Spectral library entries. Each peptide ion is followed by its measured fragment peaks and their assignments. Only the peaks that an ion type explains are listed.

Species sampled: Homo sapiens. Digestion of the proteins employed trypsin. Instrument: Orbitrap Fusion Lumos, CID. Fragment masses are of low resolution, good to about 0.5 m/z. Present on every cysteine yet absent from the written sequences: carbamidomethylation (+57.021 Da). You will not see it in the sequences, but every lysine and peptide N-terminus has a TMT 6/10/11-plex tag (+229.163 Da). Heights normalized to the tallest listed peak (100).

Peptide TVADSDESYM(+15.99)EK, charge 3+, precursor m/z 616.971
    326.69 <33> [y3^2]
    376.26 <84> [y1]
    377.23 <7> [y1+i]
    408.27 <48> [y4^2]
    430.30 <7> [b2]
    451.75 <38> [y5^2]
    474.27 <15> [b7^2]
    487.29 <5> [y2-18]
    501.37 <13> [b3]
    505.33 <100> [y2]
    506.31 <6> [y2+i]
    507.25 <6> [y6-18^2]
    508.81 <23> [b8-18^2]
    516.34 <8> [y6^2]
    517.80 <14> [b8^2]
    590.22 <84> [b9-18^2]
    599.34 <27> [b9^2]
    608.32 <5> [y8-18^2]
    634.39 <7> [y3-18]
    652.38 <98> [y3]
    653.38 <10> [y3+i]
    663.85 <28> [b10-18^2]
    672.92 <66> [b10^2]
    703.34 <8> [b5]
    728.32 <12> [b11-18^2]
    737.41 <67> [b11^2]
    815.44 <16> [y4]
    818.41 <14> [b6]
    902.44 <9> [y5]
    947.47 <43> [b7]
    1016.43 <38> [b8-18]
    1017.57 <6> [b8-18+i]
    1034.47 <37> [b8]
    1035.37 <6> [b8+i]
    1179.45 <9> [b9-18]
    1197.52 <24> [b9]
    1198.50 <5> [b9+i]
Confidence: 0.99

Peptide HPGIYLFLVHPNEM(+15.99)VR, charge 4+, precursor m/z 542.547
    317.84 <13> [b4^2]
    339.18 <4> [a1]
    367.21 <36> [b1]
    368.17 <8> [b1+i]
    381.30 <9> [y6^2]
    399.42 <20> [b5^2]
    455.95 <13> [b6^2]
    512.18 <9> [y12^3]
    521.08 <15> [b3]
    522.16 <7> [b3+i]
    601.33 <100> [y15^3]
    629.58 <45> [y10^2]
    634.45 <10> [b4]
    761.30 <8> [y6]
    762.30 <5> [y6+i]
    767.67 <33> [y12^2]
Confidence: 0.99